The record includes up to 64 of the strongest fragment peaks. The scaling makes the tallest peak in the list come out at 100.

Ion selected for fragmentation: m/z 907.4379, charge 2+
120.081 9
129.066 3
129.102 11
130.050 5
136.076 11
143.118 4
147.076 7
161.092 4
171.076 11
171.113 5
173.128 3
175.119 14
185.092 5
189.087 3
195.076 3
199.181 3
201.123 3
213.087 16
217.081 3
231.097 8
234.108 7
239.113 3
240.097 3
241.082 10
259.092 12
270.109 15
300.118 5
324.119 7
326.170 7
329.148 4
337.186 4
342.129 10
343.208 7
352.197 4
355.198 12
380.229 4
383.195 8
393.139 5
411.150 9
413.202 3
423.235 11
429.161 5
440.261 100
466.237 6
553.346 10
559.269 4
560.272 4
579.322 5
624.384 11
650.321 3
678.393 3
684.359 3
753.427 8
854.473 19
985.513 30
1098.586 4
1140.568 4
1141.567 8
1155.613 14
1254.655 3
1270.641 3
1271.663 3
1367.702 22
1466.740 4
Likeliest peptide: EETSPDGIMTEALPPAR
Posterior probability: 99%
Bond coverage: 13 of 16; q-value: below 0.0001; Organism: Mus musculus; Observed mass: 1812.861 Da; Cleavage: one end was not made by the enzyme
Explained peaks: 175.12 is y1, 343.21 is y3, 440.26 is y4, 553.35 is y5, 624.38 is y6, 753.43 is y7, 854.47 is y8, 985.51 is y9, 1098.59 is y10, 1155.61 is y11, 1270.64 is y12, 1367.70 is y13, 684.36 is y13^2, 259.09 is b2, 423.24 is y4-NH3, 241.08 is b2-H2O, 342.13 is b3-H2O, 429.16 is b4-H2O, 231.10 is a2, 143.12 is int. GI-CO, 161.09 is int. TS-CO, 171.08 is int. TS-H2O, 171.11 is int. GI, 185.09 is int. SP, 189.09 is int. TS, 213.09 is int. PD, 270.11 is int. PDG, 300.12 is int. SPD, 383.20 is int. PDGI

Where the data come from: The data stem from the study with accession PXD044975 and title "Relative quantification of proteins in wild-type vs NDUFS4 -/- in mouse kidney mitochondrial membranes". The sample originates from Mus musculus. The sample: material: kidney mitochondrial membranes; genotype: Ndufs4 knockout (-/-); health: Leigh syndrome model; time: age 4-5 weeks. enzyme=trypsin. How were the spectra acquired? On Q Exactive HF, using HCD.